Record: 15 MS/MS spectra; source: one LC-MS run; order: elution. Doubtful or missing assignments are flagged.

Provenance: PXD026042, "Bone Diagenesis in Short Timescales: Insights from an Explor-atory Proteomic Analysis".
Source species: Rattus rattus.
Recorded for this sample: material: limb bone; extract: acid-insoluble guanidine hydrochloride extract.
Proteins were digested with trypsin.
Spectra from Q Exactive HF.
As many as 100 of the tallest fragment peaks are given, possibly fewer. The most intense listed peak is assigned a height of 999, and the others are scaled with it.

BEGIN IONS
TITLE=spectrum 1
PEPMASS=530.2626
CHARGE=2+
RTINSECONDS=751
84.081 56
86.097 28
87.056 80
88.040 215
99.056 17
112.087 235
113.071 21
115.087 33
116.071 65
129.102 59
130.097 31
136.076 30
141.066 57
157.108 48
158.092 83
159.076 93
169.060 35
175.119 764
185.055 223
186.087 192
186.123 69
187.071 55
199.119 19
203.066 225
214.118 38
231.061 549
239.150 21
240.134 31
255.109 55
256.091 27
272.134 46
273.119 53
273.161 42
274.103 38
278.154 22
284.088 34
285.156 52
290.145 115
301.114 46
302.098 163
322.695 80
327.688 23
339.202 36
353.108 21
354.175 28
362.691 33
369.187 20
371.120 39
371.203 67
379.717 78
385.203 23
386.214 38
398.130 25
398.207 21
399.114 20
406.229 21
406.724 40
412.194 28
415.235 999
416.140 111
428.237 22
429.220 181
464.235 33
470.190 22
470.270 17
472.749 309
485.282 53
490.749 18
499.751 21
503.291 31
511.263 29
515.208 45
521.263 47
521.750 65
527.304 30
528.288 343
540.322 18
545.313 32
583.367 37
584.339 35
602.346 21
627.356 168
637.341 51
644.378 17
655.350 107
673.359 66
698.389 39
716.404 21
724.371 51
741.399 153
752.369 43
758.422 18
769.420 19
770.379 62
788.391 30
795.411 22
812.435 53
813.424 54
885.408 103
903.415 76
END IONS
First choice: DDANVVRDR
Chance of being right: 99%
Monoisotopic mass: 1058.5105 Da
Precursor error: +0.2 ppm
Precursor neutral mass: 1058.511 Da
Order taken from the database: V6-R7
Peaks accounted for:
ion	m/z
y7 2+	415.235
y1	175.119
b2	231.061
y4-NH3	528.288
y8 2+	472.749
imm R-NH3	112.087
a2	203.066
a1	88.040
int(AN)	186.087
y3-NH3	429.220
y5-NH3	627.356
b3	302.098
y6-NH3	741.399
y2	290.145
b4	416.140
b8	885.408
int(DA-CO)	159.076
y1-NH3	158.092
y5 2+	322.695
imm N	87.056
y6 2+	379.717
int(NV-CO)	186.123
y6-NH3 2+	371.203
prec-NH3 2+	521.750
b7	770.379
int(DA)	187.071
y2-NH3	273.119
y7-NH3	812.435
int(ANV)	285.156
y1-H2O	157.108
y2-H2O	272.134
int(DAN)	301.114
b5	515.208
b7-H2O	752.369
y4 2+	273.161
y7-NH3 2+	406.724
a3	274.103
int(NV)	214.118
b3-H2O	284.088
y8-NH3 2+	464.235
y4	545.313
y4-H2O	527.304
b4-H2O	398.130
y3-H2O	428.237
y7-H2O 2+	406.229
b4-NH3	399.114
y6	758.422
int(VVRD)	470.270
y5	644.378

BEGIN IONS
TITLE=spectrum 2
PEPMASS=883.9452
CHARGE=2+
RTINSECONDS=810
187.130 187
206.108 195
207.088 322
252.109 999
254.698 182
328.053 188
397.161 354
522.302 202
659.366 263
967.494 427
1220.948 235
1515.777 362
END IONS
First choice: HNYSGIKGNHHALYR
Chance of being right: 90%
Monoisotopic mass: 1765.8761 Da
Precursor error: -0.1 ppm
Precursor neutral mass: 1765.876 Da
Order taken from the database: H1-N2, Y3-K7, G8-H10, A12-R15
Peaks accounted for:
ion	m/z
b2	252.109
y8	967.494
y13	1515.777
b3-H2O	397.161
y5	659.366
y4	522.302

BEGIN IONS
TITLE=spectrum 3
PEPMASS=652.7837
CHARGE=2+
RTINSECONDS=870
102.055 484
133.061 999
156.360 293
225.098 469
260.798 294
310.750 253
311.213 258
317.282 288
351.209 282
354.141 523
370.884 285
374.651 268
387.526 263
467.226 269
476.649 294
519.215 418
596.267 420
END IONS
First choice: SHELESSSSEVN
Chance of being right: 90%
Monoisotopic mass: 1303.5528 Da
Precursor error: +0.0 ppm
Precursor neutral mass: 1303.553 Da
Order taken from the database: S1-H2, S6-V11
Peaks accounted for:
ion	m/z
y1	133.061
b3	354.141
imm E	102.055
b2	225.098
b5	596.267
b4	467.226

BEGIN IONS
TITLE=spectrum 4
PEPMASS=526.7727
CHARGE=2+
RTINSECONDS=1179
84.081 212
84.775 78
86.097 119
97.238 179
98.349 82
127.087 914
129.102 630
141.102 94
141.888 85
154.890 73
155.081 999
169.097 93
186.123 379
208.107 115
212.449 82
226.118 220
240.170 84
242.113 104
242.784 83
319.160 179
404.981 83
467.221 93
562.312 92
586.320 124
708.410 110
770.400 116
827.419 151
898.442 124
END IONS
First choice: GPAGPSGPIGKD
Chance of being right: 85%
Monoisotopic mass: 1051.5298 Da
Precursor error: +1.0 ppm
Precursor neutral mass: 1051.531 Da
Order taken from the database: G1-P2, P5-S6, G7-I9, G10-D12
Peaks accounted for:
ion	m/z
b2	155.081
a2	127.087
int(GK)	186.123
b3	226.118
imm K-NH3	84.081
y3	319.160
y9	827.419
y6	586.320
imm L/I	86.097
y8	770.400
b3-H2O	208.107
int(GPS)	242.113
int(PA-CO)	141.102
b6	467.221
int(PA)	169.097

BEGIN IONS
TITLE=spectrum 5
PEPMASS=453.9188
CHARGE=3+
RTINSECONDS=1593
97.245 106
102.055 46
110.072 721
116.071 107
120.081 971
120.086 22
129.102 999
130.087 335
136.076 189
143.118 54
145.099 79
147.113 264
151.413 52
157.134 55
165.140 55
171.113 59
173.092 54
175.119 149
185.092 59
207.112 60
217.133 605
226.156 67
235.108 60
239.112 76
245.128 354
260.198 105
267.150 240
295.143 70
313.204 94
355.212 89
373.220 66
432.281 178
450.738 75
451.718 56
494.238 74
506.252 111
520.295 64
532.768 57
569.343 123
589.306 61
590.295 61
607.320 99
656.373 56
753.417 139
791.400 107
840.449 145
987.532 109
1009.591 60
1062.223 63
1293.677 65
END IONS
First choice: KPFFSPSHTALK
Chance of being right: 99%
Monoisotopic mass: 1358.7347 Da
Precursor error: -0.1 ppm
Precursor neutral mass: 1358.735 Da
Order taken from the database: K1-P2, T9-A10
Peaks accounted for:
ion	m/z
y1-H2O	129.102
imm F	120.081
imm H	110.072
int(PF-CO)	217.133
int(PF)	245.128
y1-NH3	130.087
y1	147.113
int(FF-CO)	267.150
y4	432.281
y8	840.449
y7	753.417
y5	569.343
b9-H2O 2+	506.252
y9	987.532
b7	791.400
y2	260.198
b5	607.320
b3-H2O	355.212
int(TA-CO)	145.099
int(HT)	239.112
int(PSHTA)	494.238
int(FF)	295.143
b2	226.156
b3	373.220
b4	520.295
b5-H2O	589.306
b5-NH3	590.295
int(FS)	235.108
int(FS-CO)	207.112
int(SP)	185.092
y6	656.373
int(TA)	173.092

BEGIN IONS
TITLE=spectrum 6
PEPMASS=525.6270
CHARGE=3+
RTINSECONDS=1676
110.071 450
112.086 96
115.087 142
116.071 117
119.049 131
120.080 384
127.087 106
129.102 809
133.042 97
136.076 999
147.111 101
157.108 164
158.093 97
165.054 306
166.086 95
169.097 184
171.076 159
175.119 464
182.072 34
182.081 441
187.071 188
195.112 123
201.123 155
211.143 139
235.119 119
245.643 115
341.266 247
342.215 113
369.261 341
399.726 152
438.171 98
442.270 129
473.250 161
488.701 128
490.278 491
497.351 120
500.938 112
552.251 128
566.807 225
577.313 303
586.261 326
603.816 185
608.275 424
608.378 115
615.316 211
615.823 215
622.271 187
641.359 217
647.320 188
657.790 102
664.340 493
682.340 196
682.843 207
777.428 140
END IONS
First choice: RLVKGQ(+0.98)DLSSPAFR
Chance of being right: 95%
Monoisotopic mass: 1573.8576 Da
Precursor error: +1.0 ppm
Precursor neutral mass: 1573.859 Da
Order taken from the database: R1-V3, K4-Q6, P11-F13
Peaks accounted for:
ion	m/z
y6	664.340
y4	490.278
y1	175.119
imm F	120.080
b3	369.261
y5	577.313
a3	341.266
y6-NH3	647.320
y11 2+	603.816
y1-H2O	157.108
y4-NH3	473.250
b7 2+	399.726
y7	777.428
y4 2+	245.643
b6 2+	342.215
b2-NH3 2+	127.087
y1-NH3	158.093
imm R-NH3	112.086

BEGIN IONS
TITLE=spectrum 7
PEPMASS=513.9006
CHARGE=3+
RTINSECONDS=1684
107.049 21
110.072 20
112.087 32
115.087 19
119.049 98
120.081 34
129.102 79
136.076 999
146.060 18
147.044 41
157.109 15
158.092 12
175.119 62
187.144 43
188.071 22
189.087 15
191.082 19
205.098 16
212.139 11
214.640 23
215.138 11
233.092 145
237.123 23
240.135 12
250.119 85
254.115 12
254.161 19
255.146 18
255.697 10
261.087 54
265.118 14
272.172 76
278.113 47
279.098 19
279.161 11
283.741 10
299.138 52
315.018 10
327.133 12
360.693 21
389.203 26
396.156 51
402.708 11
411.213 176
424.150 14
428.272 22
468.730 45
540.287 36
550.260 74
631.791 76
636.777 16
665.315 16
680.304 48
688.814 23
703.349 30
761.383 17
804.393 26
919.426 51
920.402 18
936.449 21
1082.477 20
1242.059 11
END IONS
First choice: YNYYDTYERPR
Chance of being right: 99%
Monoisotopic mass: 1538.6790 Da
Precursor error: +0.6 ppm
Precursor neutral mass: 1538.680 Da
Order taken from the database: none
Peaks accounted for:
ion	m/z
imm Y	136.076
y6 2+	411.213
a2	250.119
y9 2+	631.791
y2	272.172
y8 2+	550.260
y1	175.119
b2-NH3	261.087
int(YY-CO)	299.138
y7-NH3	919.426
y10-NH3 2+	680.304
b2	278.113
y7 2+	468.730
y4-NH3	540.287
imm R-NH3	112.087
y5-NH3	703.349
y6-NH3	804.393
int(TY-CO)	237.123
y10 2+	688.814
y3 2+	214.640
y3	428.272
y5 2+	360.693
y7	936.449
y2-H2O	254.161
int(YD)	279.098
y2-NH3	255.146
y1-H2O	157.109
b3-NH3	424.150
int(TY)	265.118
int(YY)	327.133
y1-NH3	158.092
y4 2+	279.161

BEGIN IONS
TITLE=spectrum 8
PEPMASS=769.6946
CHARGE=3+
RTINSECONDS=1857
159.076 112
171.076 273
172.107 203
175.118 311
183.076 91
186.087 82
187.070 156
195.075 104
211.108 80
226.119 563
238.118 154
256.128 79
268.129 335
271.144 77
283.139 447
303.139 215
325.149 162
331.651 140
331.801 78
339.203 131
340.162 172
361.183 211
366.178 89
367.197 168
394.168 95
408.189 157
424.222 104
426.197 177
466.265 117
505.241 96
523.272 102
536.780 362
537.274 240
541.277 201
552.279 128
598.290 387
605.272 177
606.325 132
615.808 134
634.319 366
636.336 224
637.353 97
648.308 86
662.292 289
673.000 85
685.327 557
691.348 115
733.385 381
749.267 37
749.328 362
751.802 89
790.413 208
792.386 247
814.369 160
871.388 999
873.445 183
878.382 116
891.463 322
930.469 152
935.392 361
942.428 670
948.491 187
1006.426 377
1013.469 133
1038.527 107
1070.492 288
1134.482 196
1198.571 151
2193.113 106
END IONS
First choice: TGPP(+15.99)GPP(+15.99)GVVGPQGAAGESGPM(+15.99)GER
Chance of being right: 55%
Other possibilities: TGPP(+15.99)GPP(+15.99)GVVGPQGAAGESGP(+15.99)MGER - 20%
Precursor neutral mass: 2306.062 Da
Peaks accounted for, assuming the first:
ion	m/z
y9-CH4SO	871.388
y10-CH4SO	942.428
y7-CH4SO	685.327
int(GPQ)	283.139
y6-CH4SO	598.290
y10	1006.426
y7	749.328
y9	935.392
int(GPP(+15.99))	268.129
b10	891.463
y1	175.118
y6	662.292
y12-CH4SO	1070.492
b9	792.386
y5 2+	303.139
y3	361.183
y12	1134.482
b11	948.491
b10-H2O	873.445
b5	426.197
y5	605.272
int(GPQG)	340.162
int(PP(+15.99)GV)	367.197
int(GPP(+15.99)G)	325.149
y8-CH4SO	814.369
b5-H2O	408.189
b3-H2O	238.118
b11-H2O	930.469
y6 2+	331.651
y11-CH4SO	1013.469
int(PP(+15.99)GVV)	466.265
y8	878.382
b2	159.076
b6-H2O	505.241
b3	256.128

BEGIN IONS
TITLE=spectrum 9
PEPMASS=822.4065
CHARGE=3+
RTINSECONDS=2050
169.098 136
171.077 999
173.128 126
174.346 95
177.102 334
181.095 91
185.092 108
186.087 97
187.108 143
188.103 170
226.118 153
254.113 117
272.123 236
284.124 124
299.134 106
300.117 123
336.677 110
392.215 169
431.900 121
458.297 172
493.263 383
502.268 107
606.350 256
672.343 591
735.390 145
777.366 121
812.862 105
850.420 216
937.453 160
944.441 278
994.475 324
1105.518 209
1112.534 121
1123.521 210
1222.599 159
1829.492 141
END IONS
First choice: GKTAQGAGSADVSLVEGSN(+0.98)EITGSTK
Chance of being right: 90%
Monoisotopic mass: 2464.1929 Da
Precursor error: +1.9 ppm
Precursor neutral mass: 2464.198 Da
Order taken from the database: G1-D11, V12-L14, G23-K26
Peaks accounted for:
ion	m/z
y5	493.263
y10	994.475
b11	944.441
y6	606.350
y8	850.420
y11	1123.521
y11-H2O	1105.518
y4	392.215
y9	937.453
y12	1222.599
y7	735.390
b2-NH3	169.098
b13-H2O	1112.534
int(GAG)	186.087

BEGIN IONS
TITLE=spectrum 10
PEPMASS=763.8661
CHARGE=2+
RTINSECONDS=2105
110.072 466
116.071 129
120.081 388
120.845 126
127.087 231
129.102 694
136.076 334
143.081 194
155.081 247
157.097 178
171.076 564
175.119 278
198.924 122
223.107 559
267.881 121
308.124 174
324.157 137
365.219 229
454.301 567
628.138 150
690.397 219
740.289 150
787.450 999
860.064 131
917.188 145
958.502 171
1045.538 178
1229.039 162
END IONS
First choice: SYGSSSGNPPAVFTR
Chance of being right: 90%
Monoisotopic mass: 1525.7161 Da
Precursor error: +1.0 ppm
Precursor neutral mass: 1525.718 Da
Order taken from the database: S1-G3, G7-N8, P10-T14
Peaks accounted for:
ion	m/z
y7	787.450
a2	223.107
imm F	120.081
imm Y	136.076
y1	175.119
int(PPAV)	365.219
y6	690.397
y10	1045.538
b3	308.124
y9	958.502
b8	740.289

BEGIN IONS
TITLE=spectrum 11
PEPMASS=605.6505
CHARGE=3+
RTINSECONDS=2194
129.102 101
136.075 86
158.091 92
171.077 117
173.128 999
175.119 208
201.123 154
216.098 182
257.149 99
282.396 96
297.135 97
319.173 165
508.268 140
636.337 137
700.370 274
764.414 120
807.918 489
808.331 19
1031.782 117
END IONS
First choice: SLSQQIE(+14.02)NIRSPEGSR
Chance of being right: 35%
Precursor neutral mass: 1813.930 Da
Peaks accounted for:
ion	m/z
a2	173.128
y14 2+	807.918
y12 2+	700.370
y1	175.119
y4-NH3 2+	216.098
y3	319.173
b2	201.123
y9 2+	508.268
y11 2+	636.337
int(IE(+14.02))	257.149
y1-NH3	158.091

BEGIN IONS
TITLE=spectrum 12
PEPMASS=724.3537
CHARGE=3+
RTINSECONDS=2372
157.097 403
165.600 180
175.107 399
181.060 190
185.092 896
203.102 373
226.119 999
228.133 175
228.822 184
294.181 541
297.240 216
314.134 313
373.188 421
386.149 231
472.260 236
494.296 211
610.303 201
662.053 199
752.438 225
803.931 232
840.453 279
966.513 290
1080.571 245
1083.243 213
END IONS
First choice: TTEC(+57.02)PQFVQNKNTESLFK
Chance of being right: 90%
Monoisotopic mass: 2170.0365 Da
Precursor error: +1.3 ppm
Precursor neutral mass: 2170.039 Da
Order taken from the database: E3-Q9, K11-E14, S15-L16, F17-K18
Peaks accounted for:
ion	m/z
int(PQ)	226.119
b2-H2O	185.092
y2	294.181
int(PQF)	373.188
a2	175.107
b2	203.102
b3-H2O	314.134
y8	966.513
y9	1080.571
int(C(+57.02)PQ)	386.149
y4	494.296
int(VQ)	228.133

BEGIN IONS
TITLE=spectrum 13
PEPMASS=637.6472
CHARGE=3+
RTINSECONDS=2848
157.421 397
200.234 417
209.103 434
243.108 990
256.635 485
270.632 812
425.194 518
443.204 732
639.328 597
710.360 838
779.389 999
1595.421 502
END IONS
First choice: HAFSPVASVESASGEVLHS
Chance of being right: 90%
Monoisotopic mass: 1909.9170 Da
Precursor error: +1.4 ppm
Precursor neutral mass: 1909.920 Da
Order taken from the database: H1-A2, F3-S4, S8-L17, H18-S19
Peaks accounted for:
ion	m/z
b8-H2O	779.389
y2	243.108
b7	710.360
b5 2+	270.632
b4	443.204
b6	639.328
b4-H2O	425.194
b2	209.103

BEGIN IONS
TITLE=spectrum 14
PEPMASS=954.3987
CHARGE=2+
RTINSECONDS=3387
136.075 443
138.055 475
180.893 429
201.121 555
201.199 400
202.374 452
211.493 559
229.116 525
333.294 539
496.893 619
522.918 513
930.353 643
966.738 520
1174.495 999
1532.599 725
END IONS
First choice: DLFPTC(+57.02)PFGC(+57.02)QC(+57.02)YSR
Chance of being right: 90%
Monoisotopic mass: 1906.7801 Da
Precursor error: +1.5 ppm
Precursor neutral mass: 1906.783 Da
Order taken from the database: D1-L2, P4-C6, P7-F8, G9-R15
Peaks accounted for:
ion	m/z
y9	1174.495
y12	1532.599
y7	930.353
a2	201.121
b2	229.116
imm Y	136.075

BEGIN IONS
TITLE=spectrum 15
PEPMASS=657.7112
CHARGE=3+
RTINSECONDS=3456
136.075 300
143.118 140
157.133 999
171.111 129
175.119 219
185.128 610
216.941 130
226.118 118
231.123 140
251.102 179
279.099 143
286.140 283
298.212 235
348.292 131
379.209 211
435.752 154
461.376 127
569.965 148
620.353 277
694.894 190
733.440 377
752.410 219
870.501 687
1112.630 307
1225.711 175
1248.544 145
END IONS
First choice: ALIAVDYLNKHLLQGFR
Chance of being right: 99%
Monoisotopic mass: 1970.1102 Da
Precursor error: +0.8 ppm
Precursor neutral mass: 1970.112 Da
Order taken from the database: A1-L2, A4-V5, N9-K10, L13-Q14, G15-F16
Peaks accounted for:
ion	m/z
a2	157.133
y7	870.501
b2	185.128
y6	733.440
y9	1112.630
imm Y	136.075
int(AVD)	286.140
y5	620.353
b3	298.212
y12 2+	752.410
y1	175.119
y3	379.209
y11 2+	694.894
int(DY-CO)	251.102
y10	1225.711
y7 2+	435.752
int(DY)	279.099
int(AV-CO)	143.118
int(AV)	171.111